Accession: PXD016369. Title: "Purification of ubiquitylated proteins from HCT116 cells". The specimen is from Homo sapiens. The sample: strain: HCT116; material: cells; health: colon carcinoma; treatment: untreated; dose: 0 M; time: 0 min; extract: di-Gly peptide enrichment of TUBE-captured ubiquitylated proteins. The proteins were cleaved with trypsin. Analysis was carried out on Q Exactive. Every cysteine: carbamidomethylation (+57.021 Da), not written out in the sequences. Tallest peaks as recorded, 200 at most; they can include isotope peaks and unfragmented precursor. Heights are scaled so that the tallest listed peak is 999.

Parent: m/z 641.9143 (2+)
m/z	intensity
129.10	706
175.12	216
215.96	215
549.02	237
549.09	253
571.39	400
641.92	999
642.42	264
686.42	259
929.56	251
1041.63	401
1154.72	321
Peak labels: 175.12 -> y1 +R; 571.39 -> y5; 686.42 -> y6 +D; 1041.63 -> y8 +IK(+114.04); 1154.72 -> y9 +L; 641.92 -> precursor++; 642.42 -> precursor++ M+1
Possible identities:
1. KLIK(+114.04)DGLIIR 99%
Modified residues: a diglycine remnant of ubiquitin on K4; Precursor mass error: +0.6 ppm; Cleavages seen: 5 of 9; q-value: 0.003; Taxon: Homo sapiens